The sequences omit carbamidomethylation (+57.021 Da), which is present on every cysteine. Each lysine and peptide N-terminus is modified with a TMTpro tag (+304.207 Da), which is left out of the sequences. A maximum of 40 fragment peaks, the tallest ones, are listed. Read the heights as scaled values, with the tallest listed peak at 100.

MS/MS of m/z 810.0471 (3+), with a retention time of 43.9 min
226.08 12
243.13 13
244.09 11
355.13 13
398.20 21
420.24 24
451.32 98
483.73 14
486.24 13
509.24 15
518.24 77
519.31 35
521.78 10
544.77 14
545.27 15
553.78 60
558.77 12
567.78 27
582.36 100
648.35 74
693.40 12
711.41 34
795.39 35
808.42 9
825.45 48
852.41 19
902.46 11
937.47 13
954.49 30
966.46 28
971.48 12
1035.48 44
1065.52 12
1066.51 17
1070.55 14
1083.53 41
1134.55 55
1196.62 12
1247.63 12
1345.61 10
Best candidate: DVEM[Oxidation]GNS[Phospho]VIEENEMK, high, 99%
Modifications: oxidation on M4 and phosphorylation on S7
Molecular formula: C85[13C]14H165N20[15N]4O39PS2
Calculated monoisotopic mass: 2427.1196 Da
Precursor mass error: -0.0 ppm
Explained intensity: 72%
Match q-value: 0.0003
Taxon: Homo sapiens
Neutral mass: 2427.119 Da
Order taken from the database: S7-V8
Fragment annotation: 582.36 (y2); 451.32 (y1); 648.35 (b3); 1134.55 (b8-98); 825.45 (y4); 1035.48 (b7-98); 1083.53 (y6); 795.39 (b4); 519.31 (b2); 711.41 (y3); 954.49 (y5); 966.46 (b6); 420.24 (b1); 852.41 (b5); 1066.51 (y6-17); 937.47 (y5-17); 243.13 (internal IE); 693.40 (y3-18); 1196.62 (y7); 1247.63 (b9-98); 1065.52 (y6-18); 226.08 (internal EN-18); 244.09 (internal EN); 902.46 (b6-64); 1345.61 (b9); 808.42 (y4-17)

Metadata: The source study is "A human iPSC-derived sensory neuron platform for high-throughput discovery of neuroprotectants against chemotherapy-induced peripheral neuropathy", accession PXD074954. In terms of species, the sample is from Homo sapiens. Conditions of this sample: run type: fraction series; extract: Fe-NTA phosphopeptide enrichment; fraction: 7. Cleaved with trypsin. How were the spectra acquired? On Orbitrap Ascend, using HCD.